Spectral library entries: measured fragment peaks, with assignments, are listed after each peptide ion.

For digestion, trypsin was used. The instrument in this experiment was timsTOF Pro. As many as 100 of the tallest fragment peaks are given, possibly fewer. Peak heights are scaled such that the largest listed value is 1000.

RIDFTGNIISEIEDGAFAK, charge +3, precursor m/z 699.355
  242.151=110
  244.102=93
  256.163=73
  277.122=92
  285.159=84 (internal GNI)
  288.210=67
  337.177=88
  365.223=69 (y3)
  370.183=63
  372.867=110
  376.715=65
  381.249=73
  385.212=93 (b3)
  394.699=137
  402.702=200 (b7 2+)
  436.736=75
  442.165=63
  443.244=112
  450.729=67 (b8-NH3 2+)
  459.158=65
  459.206=76 (internal SEIE)
  493.279=220 (y5)
  498.286=82
  513.700=92
  516.287=86
  534.255=81
  541.276=70
  549.794=104
  553.266=102
  559.808=153
  568.305=70
  590.303=143 (y11 2+)
  600.278=75
  608.298=153 (y6)
  609.321=64
  615.265=69
  620.309=82
  623.825=78 (b11 2+)
  624.317=108
  630.381=102
  633.332=103 (b5)
  642.361=66
  675.670=105
  681.369=63
  687.350=327
  690.360=145 (b6)
  693.679=131 (precursor-NH3 3+)
  701.857=96
  702.619=118
  711.866=88
  713.328=83
  713.862=116
  718.681=109
  719.322=139 (y7-H2O)
  725.371=87
  737.341=207 (y7)
  738.341=259
  742.377=65
  756.442=86
  771.335=91
  771.454=67
  772.367=70
  780.689=65
  799.881=72
  804.403=983 (b7)
  808.386=68
  832.003=83
  850.413=86
  850.444=185 (y8)
  851.441=272
  855.741=117
  857.386=84
  857.907=83 (b16-NH3 2+)
  858.372=95
  879.385=66
  889.477=103
  890.490=180
  903.709=72
  910.466=82
  917.474=309
  917.481=1000 (b8)
  920.934=71
  935.455=128
  949.938=140
  951.514=64
  954.470=86
  967.044=65
  979.473=287 (y9)
  1030.607=109
  1066.148=91
  1066.514=335 (y10)
  1067.506=406
  1067.548=87
  1068.581=66
  1121.499=75
  1132.602=67
  1179.597=119 (y11)
  1189.593=66
  1247.651=64
  1836.006=312
Certainty: high, 99%